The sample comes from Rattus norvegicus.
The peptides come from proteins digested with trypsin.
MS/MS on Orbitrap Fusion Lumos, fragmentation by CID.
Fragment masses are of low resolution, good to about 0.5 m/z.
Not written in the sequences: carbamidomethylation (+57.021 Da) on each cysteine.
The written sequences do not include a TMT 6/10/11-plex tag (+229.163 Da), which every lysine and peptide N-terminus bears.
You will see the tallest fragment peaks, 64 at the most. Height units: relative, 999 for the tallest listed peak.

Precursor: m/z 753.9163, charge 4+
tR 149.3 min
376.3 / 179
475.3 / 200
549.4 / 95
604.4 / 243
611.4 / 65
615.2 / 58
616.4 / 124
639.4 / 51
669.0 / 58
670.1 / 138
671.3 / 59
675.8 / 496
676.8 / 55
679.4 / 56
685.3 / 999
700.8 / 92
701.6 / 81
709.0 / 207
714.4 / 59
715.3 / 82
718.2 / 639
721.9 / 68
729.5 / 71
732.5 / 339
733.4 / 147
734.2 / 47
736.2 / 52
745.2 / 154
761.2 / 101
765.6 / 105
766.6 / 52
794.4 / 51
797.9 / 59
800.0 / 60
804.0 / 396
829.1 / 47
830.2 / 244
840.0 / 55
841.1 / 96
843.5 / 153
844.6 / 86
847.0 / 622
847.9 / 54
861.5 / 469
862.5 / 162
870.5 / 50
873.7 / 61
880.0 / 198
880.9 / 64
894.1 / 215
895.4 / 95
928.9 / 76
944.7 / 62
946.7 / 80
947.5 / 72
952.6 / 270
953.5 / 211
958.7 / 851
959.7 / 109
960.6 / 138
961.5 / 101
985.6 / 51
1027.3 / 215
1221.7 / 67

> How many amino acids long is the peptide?
Length: 20 residues.

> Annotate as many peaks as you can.
685.3 -> b14+++, 958.7 -> b13++, 718.2 -> b15+++, 847.0 -> b18+++, 861.5 -> y5, 804.0 -> b17+++, 732.5 -> y4, 830.2 -> b11++, 604.4 -> y3, 1027.3 -> b14++, 894.1 -> b12++, 475.3 -> y2, 880.0 -> b19+++, 376.3 -> y1, 862.5 -> y5 M+1, 843.5 -> y5-H2O, 733.4 -> y4 M+1, 960.6 -> y6, 616.4 -> b4, 765.6 -> b10++, 961.5 -> y6 M+1, 761.2 -> b16+++, 549.4 -> y7++, 844.6 -> y5-H2O M+1, 715.3 -> y4-NH3, 729.5 -> b5, 714.4 -> y4-H2O, 985.6 -> y12++

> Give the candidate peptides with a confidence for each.
VSAEIQSVKEEQEHVEQEVK
Probability: 99%

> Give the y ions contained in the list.
y1, y2, y3, y4, y5, y6, y7 and y12.

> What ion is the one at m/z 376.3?
Ion y1 is the peak at m/z 376.3: the last residue (K), charge 1+.

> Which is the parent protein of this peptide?
Macrophage scavenger receptor 1 (Msr1, D3ZDS2), residues 255 to 274; the same sequence is also encoded elsewhere (other genes: 1).